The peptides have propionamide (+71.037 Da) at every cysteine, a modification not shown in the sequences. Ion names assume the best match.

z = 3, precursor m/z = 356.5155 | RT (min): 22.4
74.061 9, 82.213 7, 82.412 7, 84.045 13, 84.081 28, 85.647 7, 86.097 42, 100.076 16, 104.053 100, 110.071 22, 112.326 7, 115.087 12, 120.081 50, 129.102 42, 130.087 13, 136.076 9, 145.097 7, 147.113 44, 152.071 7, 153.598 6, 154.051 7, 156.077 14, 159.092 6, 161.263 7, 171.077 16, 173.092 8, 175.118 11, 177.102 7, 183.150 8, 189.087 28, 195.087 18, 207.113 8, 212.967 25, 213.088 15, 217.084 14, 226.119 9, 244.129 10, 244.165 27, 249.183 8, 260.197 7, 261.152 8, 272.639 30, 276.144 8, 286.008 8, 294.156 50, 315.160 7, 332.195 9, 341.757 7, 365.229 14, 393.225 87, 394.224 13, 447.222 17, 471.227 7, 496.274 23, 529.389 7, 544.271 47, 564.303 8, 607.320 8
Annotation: 147.113 y1, 74.061 y1^2, 261.152 y2, 332.195 y3, 447.222 y4, 544.271 y5, 272.639 y5^2, 195.087 b2, 294.156 b3, 393.225 b4, 129.102 y1-H2O, 130.087 y1-NH3, 244.129 y2-NH3, 276.144 b3-H2O, 365.229 a4, 213.088 int PD, 84.081 Imm-K-NH3, 104.053 Imm-M, 110.071 Imm-H
Peptide call: HGVVMPDANK
Estimated confidence: very strong, 99%
Theoretical neutral mass: 1066.5230 Da; Precursor mass error: +1.6 ppm; Explained intensity: 54%; Backbone bonds with an ion: 8 of 9; Precursor neutral mass: 1066.525 Da; Peptide ends: one end was not made by the enzyme; Residues the ladder does not order: H1-G2

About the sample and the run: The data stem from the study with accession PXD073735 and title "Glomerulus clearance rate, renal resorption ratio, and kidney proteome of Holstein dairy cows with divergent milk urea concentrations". Species: Bos taurus. Experimental condition: strain: German Holstein; material: kidney cortex and medulla; medium: total mixed ration, 15% crude protein. Digestion protease: trypsin. Data acquired on Q Exactive HF.